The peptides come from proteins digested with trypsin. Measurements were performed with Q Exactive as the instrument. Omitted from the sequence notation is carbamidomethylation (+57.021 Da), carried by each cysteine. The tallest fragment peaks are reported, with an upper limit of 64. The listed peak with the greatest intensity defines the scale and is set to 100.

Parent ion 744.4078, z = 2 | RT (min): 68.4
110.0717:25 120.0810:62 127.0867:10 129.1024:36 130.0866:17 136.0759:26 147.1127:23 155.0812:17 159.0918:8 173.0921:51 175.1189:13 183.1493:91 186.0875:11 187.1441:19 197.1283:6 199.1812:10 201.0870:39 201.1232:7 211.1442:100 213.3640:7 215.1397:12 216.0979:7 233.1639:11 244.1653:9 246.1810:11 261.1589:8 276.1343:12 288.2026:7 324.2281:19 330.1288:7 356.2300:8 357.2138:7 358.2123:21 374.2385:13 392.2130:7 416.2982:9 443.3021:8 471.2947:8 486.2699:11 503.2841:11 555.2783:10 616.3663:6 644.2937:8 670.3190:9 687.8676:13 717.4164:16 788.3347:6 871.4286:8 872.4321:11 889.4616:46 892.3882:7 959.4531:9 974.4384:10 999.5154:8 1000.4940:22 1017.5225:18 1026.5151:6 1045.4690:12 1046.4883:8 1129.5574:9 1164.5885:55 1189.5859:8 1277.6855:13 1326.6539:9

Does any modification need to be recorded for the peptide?
Modifications to report: none.

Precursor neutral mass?
That works out to 1486.801 Da: (m/z − 1.00728) × 2.

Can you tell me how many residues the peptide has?
The peptide has 13 residues.

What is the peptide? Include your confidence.
LPIFQGDTLEQVK
Est. probability: 99%

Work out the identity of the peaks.
120.0810 -> immonium F, 129.1024 -> y1-18, 130.0866 -> y1-17, 147.1127 -> y1, 183.1493 -> a2, 186.0875 -> int. QG, 187.1441 -> int. TL-28, 197.1283 -> int. TL-18, 211.1442 -> b2, 215.1397 -> int. TL, 233.1639 -> int. IF-28, 246.1810 -> y2, 261.1589 -> int. IF, 276.1343 -> int. FQ, 324.2281 -> b3, 356.2300 -> y3-18, 357.2138 -> y3-17, 358.2123 -> int. PIF, 374.2385 -> y3, 443.3021 -> a4, 471.2947 -> b4, 486.2699 -> int. PIFQ, 503.2841 -> y4, 616.3663 -> y5, 687.8676 -> y12^2, 717.4164 -> y6, 872.4321 -> y8-17, 889.4616 -> y8, 999.5154 -> y9-18, 1000.4940 -> y9-17, 1017.5225 -> y9, 1164.5885 -> y10

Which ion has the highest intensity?
The m/z 211.1442 peak is b2, meaning the first 2 residues (LP), charge 1+.